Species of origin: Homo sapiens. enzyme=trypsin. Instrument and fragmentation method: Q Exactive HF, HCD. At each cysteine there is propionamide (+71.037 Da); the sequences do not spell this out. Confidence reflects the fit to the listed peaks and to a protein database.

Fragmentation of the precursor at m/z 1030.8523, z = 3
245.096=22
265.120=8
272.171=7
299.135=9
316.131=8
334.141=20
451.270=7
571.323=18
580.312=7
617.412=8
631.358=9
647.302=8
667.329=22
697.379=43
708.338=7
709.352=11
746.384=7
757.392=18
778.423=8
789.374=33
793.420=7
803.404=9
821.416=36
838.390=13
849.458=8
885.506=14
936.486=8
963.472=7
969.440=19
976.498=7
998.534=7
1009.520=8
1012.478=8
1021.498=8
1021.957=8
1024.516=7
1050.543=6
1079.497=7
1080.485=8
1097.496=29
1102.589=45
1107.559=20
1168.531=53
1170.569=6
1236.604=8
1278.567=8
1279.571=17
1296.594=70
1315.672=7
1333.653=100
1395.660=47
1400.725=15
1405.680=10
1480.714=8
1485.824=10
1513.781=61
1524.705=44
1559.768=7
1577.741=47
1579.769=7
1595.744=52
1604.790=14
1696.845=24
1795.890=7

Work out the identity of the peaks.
{"1333.653": "y12", "1513.781": "b15", "1577.741": "y14", "1102.589": "b11", "821.416": "b8", "789.374": "y14++", "245.096": "PM[Oxidation] internal", "667.329": "y12++", "1107.559": "y10", "757.392": "b15++", "1400.725": "b14", "803.404": "b8-H2O", "631.358": "y5", "299.135": "PSN internal", "1012.478": "b20-NH3++", "936.486": "y8", "1021.498": "y19-H2O++", "1009.520": "p-CH4SO+++", "849.458": "y7", "778.423": "y6", "1480.714": "y13", "1236.604": "y11", "793.420": "a8", "708.338": "b7", "580.312": "PIAPSN internal", "1050.543": "y9"}

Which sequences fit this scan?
{"TGSPLDHLPIAPSNLPM[Oxidation]PEGNSAFTQQVR": "confident, 99%"}

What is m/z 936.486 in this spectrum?
The peak at m/z 936.486 is assigned to y8, which represents the last 8 residues (SAFTQQVR), charge 1+.

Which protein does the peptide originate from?
Mediator of RNA polymerase II transcription subunit 12 (MED12, Q93074), residues 390 to 418.

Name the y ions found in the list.
y5, y6, y7, y8, y9, y10, y11, y12, y13 and y14.